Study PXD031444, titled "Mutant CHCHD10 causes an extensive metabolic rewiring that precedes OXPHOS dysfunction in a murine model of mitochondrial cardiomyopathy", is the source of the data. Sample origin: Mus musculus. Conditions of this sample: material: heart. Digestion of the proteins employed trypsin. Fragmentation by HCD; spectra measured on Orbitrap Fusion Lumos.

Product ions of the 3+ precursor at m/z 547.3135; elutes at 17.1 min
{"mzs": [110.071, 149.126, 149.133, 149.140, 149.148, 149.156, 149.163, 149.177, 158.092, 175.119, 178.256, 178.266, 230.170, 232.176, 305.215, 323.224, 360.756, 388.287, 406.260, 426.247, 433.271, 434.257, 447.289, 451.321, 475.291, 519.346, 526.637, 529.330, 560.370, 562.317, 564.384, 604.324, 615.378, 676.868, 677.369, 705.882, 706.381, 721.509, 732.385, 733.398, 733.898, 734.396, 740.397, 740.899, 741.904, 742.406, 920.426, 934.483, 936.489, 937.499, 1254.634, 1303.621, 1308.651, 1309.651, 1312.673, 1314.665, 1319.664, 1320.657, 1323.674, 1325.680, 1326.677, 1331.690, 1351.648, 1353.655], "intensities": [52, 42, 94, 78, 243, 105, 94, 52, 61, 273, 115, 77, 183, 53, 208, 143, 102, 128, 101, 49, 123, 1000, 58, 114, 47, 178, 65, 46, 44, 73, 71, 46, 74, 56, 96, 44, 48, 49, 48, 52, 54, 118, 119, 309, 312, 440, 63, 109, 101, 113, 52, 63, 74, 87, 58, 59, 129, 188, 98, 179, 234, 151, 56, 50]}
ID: (tmtpro)-QEENDK(tmtpro)LR
Est. probability: 90%
Chemical formula: C57[13C]14H120N16[15N]4O23
Error: +0.0 ppm
Intensity explained: 13%
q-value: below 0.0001
Source protein: Spectrin alpha chain, non-erythrocytic 1 (Sptan1, P16546)
Protein's organism: Mus musculus
Precursor neutral mass: 1638.919 Da
Order taken from the database: N4-D5
Fragment matches: 158.09 y1-NH3; 175.12 y1; 305.22 cleaved tag; 360.76 y3++; 433.27 b1; 475.29 y5++; 562.32 b2; 676.87 b6++; 920.43 b5